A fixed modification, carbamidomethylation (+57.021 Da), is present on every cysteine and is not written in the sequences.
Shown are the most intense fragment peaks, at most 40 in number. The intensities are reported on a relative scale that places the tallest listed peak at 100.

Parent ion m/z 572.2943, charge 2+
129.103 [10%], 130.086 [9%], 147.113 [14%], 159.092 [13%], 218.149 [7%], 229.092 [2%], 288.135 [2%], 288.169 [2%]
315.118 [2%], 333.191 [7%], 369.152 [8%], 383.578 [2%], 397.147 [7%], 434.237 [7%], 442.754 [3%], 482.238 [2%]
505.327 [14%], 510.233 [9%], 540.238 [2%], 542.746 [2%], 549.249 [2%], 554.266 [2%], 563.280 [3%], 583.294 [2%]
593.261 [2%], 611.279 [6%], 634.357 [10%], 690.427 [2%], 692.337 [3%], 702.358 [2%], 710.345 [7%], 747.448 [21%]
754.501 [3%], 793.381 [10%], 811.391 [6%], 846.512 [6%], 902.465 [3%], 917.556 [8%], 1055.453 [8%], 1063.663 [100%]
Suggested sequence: GSDHLTVTWK
Probability: 99%
Theoretical neutral mass: 1142.5720 Da | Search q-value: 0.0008 | Order taken from the database: G1-D3
Peak annotations:
mz,ion
147.11,y1
333.19,y2
434.24,y3
634.36,y5
747.45,y6
442.75,y7++
397.15,b4
510.23,b5
611.28,b6
710.35,b7
811.39,b8
129.10,y1-H2O
130.09,y1-NH3
593.26,b6-H2O
692.34,b7-H2O
793.38,b8-H2O
369.15,a4
482.24,a5
563.28,p-H2O++
288.14,int TW
159.09,imm. W

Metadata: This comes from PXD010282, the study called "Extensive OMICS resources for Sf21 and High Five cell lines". The study covers Spodoptera frugiperda and Trichoplusia ni. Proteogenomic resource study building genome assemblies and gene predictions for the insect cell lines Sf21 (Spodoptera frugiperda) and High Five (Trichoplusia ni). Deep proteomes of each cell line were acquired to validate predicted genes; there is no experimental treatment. Recorded for this sample: strain: High Five; material: cells; extract: tryptic peptides, high pH reversed-phase prefractionated; method: MaxQuant Andromeda peak list, HCD FTMS. The digestion used trypsin. Processing: isotope clusters collapsed and converted to charge 1; other peaks left as measured.